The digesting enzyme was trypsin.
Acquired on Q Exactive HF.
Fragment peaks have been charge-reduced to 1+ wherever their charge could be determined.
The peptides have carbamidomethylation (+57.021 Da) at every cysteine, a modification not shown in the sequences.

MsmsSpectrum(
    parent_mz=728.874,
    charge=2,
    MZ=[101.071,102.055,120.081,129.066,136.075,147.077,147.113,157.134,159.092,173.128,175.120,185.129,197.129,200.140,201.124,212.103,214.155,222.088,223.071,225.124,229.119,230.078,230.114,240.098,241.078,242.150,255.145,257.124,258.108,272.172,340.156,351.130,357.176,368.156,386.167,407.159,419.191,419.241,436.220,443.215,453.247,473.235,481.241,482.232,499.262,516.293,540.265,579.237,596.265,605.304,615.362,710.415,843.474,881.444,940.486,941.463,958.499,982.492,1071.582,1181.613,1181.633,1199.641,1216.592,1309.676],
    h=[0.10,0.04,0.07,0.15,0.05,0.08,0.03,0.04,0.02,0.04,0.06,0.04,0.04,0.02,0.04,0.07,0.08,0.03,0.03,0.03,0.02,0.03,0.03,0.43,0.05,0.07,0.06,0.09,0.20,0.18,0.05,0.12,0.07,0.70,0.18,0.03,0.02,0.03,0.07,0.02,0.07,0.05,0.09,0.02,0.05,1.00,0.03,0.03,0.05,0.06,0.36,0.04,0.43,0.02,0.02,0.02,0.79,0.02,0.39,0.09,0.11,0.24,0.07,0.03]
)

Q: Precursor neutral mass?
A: The m/z less the proton mass (1.00728), all multiplied by 2, is 1455.733 Da.

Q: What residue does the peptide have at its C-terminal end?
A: R (arginine).

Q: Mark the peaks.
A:
y1: 175.12
y2: 272.17
y3: 419.24
y4: 516.29
y5: 615.36
y7: 843.47
y8: 958.50
y9: 1071.58
y10: 1199.64
b2: 258.11
b3: 386.17
b8: 941.46
y2-NH3: 255.15
y4-NH3: 499.26
y8-H2O: 940.49
y10-H2O: 1181.63
b2-H2O: 240.10
b3-H2O: 368.16
b4-H2O: 481.24
b5-H2O: 596.27
a1: 102.06
a2: 230.11
int VP: 197.13
int ID-CO: 201.12
int QI-CO: 214.16
int ID: 229.12
int QI: 242.15
int QQ: 257.12
int QID: 357.18
int DDLV: 443.22
Q immonium: 101.07
F immonium: 120.08

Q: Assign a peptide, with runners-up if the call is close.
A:
* EQQIDDLVPFPR (0.99)

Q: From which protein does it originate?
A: Acetyl-CoA carboxylase 1 (ACC1, Q38970), residues 1378 to 1389 (shared; other genes: 2).

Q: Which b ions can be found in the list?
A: b2, b3 and b8.

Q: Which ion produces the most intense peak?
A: mz=516.293; ion=y4; description=the last 4 residues (PFPR), charge 1+